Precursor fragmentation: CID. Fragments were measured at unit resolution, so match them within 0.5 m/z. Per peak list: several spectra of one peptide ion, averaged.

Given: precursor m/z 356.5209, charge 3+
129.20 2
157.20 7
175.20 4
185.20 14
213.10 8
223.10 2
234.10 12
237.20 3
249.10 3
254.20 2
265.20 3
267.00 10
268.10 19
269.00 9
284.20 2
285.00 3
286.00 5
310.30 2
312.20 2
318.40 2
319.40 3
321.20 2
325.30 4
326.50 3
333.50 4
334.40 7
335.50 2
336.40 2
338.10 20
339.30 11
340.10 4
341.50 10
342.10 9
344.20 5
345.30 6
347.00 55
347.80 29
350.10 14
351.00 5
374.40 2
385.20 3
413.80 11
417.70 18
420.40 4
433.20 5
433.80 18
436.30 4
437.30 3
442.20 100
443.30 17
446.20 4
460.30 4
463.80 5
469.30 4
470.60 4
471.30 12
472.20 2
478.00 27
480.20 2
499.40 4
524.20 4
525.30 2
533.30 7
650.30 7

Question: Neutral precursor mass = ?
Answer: 1066.541 Da, found by subtracting 1.00728 from the m/z and multiplying the difference by 3.

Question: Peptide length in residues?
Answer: 11 residues long.

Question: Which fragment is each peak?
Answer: 234.10 y2; 533.30 y5; 267.00 y5^2+; 413.80 y8^2+; 442.20 y9^2+; 478.00 y10^2+; 185.20 b2; 268.10 b6^2+; 417.70 b9^2+; 157.20 a2

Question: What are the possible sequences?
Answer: LAGGHVPSDSK 99%

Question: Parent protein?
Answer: Uncharacterized protein C824.09c (SPAC824.09c, Q9UT34), residues 98 to 108.